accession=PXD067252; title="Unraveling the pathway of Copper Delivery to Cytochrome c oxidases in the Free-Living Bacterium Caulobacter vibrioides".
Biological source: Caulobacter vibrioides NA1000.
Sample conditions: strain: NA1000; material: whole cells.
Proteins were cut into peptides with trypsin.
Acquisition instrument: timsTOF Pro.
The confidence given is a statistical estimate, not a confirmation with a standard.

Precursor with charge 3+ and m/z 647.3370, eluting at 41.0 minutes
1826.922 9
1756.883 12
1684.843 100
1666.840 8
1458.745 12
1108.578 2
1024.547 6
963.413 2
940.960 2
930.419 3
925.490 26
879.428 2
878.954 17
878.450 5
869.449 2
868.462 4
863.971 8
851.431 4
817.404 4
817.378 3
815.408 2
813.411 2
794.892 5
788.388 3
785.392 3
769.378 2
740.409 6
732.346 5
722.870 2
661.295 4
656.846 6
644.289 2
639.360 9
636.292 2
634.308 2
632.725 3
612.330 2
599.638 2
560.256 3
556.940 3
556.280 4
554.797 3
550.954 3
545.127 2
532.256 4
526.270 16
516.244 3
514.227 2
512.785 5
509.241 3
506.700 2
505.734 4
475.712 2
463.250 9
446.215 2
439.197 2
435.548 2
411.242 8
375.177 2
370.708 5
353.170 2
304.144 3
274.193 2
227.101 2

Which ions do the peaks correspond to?
- 274.19: y2
- 370.71: y6^2
- 411.24: y3
- 463.25: y8^2
- 509.24: y4-NH3
- 512.79: y9^2
- 526.27: y4
- 554.80: y10-NH3^2
- 560.26: internal PEFW
- 639.36: y5
- 740.41: y6
- 785.39: y13-H2O^2
- 815.41: b7
- 851.43: y7-NH3
- 868.46: y7
- 869.45: y15-H2O^2
- 878.45: y15^2
- 925.49: y8
- 1024.55: y9
- 1108.58: y10-NH3
- 1458.75: y12
- 1666.84: b15
- 1684.84: y14
- 1826.92: y16

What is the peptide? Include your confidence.
LAAPEFWTVGQTIDHVR, very high